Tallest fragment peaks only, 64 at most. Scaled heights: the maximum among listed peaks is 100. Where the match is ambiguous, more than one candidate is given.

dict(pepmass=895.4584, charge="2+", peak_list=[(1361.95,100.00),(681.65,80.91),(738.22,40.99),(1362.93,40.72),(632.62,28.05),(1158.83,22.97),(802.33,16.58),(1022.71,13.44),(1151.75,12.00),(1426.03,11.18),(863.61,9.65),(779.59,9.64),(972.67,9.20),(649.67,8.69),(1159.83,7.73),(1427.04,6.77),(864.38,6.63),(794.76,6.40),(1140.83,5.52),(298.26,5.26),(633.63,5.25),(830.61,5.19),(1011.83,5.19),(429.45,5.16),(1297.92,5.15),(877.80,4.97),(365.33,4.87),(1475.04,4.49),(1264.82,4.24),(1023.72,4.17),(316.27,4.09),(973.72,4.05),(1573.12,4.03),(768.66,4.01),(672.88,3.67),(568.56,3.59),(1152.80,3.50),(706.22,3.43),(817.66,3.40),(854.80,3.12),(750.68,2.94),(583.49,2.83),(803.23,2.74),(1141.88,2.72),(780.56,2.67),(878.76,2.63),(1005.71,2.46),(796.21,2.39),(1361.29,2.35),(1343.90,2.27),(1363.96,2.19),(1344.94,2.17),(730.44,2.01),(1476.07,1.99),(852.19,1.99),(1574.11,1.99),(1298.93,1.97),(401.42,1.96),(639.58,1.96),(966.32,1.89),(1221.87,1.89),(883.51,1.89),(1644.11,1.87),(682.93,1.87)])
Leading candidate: TTILPLEQDM[Oxidation]PGIM[Oxidation]AK (99%)
PTMs: oxidation on M10 and oxidation on M14
Mass error: +1.2 ppm
Matched intensity: 78%
Bond coverage: 11 of 15
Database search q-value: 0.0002
Species: Selaginella moellendorffii
Precursor neutral mass: 1788.902 Da
Order taken from the database: Q8-D9, P11-I13
Annotation: 365.33 is y3; 632.62 is y6; 779.59 is y7; 1022.71 is y9; 1151.75 is y10; 1264.82 is y11; 1361.95 is y12; 681.65 is y12^2; 1475.04 is y13; 738.22 is y13^2; 794.76 is y14^2; 429.45 is b4; 639.58 is b6; 768.66 is b7; 1011.83 is b9; 1158.83 is b10; 1426.03 is b13; 1573.12 is b14; 1644.11 is b15; 1005.71 is y9-NH3; 1343.90 is y12-H2O; 298.26 is b3-H2O; 750.68 is b7-H2O; 1140.83 is b10-H2O; 633.63 is y6 M+1; 780.56 is y7 M+1; 1023.72 is y9 M+1; 1152.80 is y10 M+1; 1159.83 is b10 M+1; 1362.93 is y12 M+1; 1427.04 is b13 M+1; 1476.07 is y13 M+1; 1574.11 is b14 M+1

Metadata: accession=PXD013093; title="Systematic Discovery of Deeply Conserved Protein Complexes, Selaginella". The sample comes from Selaginella moellendorffii. Experimental condition: run type: fraction series; material: green tissue; extract: native protein extract, size exclusion chromatography; fraction: SEC fraction 23. The sample was digested using trypsin. MS/MS acquired on Orbitrap Fusion Lumos. MS2 resolution: low (0.5 m/z tolerance).